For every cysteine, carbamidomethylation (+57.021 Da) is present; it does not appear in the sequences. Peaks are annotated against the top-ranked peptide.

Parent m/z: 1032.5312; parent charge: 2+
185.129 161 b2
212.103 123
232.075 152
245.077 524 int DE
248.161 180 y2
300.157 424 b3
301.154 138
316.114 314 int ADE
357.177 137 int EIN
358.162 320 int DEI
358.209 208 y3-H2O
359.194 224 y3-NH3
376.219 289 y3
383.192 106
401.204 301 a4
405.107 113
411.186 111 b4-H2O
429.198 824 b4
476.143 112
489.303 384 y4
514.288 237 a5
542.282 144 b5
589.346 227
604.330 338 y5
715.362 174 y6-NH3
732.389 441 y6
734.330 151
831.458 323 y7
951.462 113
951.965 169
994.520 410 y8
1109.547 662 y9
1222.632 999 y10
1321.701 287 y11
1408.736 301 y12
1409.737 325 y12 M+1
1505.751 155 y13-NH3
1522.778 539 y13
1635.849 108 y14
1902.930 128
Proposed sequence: LADEINSVIDYVQDIQTK (near certain)
Theoretical neutral mass: 2063.0423 Da; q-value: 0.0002; Stretches of unproven order: L1-A2, T17-K18

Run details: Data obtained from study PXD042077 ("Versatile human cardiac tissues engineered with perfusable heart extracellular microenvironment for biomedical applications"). In terms of species, the sample is from Sus scrofa domesticus. enzyme=trypsin. Instrument: Q Exactive HF, HCD.